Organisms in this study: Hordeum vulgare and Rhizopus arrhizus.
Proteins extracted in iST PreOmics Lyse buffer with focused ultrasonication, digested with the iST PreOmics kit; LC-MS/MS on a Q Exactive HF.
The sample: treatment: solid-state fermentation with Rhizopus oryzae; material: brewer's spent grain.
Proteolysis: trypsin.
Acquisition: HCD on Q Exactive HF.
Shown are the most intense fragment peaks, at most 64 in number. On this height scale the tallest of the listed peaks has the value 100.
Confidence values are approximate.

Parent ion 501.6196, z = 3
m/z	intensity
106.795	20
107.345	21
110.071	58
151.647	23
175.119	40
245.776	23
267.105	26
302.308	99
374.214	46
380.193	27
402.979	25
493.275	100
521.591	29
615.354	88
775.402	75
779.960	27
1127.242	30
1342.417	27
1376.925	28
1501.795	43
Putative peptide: HEILPANLLQAQR
How sure: 0.99
Modifications: none
Formula: C66H111N21O19
Precursor mass error: +0.3 ppm
Backbone bonds with an ion: 7 of 12
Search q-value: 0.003
Precursor neutral mass: 1501.837 Da
Marked peaks: imm. H = 110.071, y1+ = 175.119, b2+ = 267.105, y3+ = 374.214, b3+ = 380.193, b4+ = 493.275, y5+ = 615.354, b7+ = 775.402